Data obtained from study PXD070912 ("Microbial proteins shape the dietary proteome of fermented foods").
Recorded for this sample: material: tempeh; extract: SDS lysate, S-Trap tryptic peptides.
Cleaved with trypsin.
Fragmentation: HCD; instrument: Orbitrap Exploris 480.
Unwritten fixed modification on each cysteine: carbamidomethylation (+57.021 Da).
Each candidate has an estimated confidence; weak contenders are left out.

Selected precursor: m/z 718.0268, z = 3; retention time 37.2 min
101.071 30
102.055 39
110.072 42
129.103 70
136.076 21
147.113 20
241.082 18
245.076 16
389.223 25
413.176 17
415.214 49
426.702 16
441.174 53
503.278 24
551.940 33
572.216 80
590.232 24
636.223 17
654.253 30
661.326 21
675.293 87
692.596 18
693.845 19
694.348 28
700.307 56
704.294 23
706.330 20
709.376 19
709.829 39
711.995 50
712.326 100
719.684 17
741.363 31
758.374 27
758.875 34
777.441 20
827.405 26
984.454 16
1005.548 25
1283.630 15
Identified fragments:
- 101.07: imm Q
- 102.06: a1
- 110.07: imm H
- 129.10: y1-H2O
- 136.08: imm Y
- 147.11: y1
- 389.22: b7^2+
- 426.70: y8-NH3^2+
- 503.28: b9^2+
- 741.36: y7
- 777.44: b7
- 984.45: y9
- 1005.55: b9
- 1283.63: b11
Call: EGHRVVVVEYDQGGHQNTK, probability 90%
Mods: none; Monoisotopic mass: 2151.0457 Da; Cleavages seen: 6 of 18; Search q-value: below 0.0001; Order not shown by the fragments: E1-V7, V8-E9, G13-T18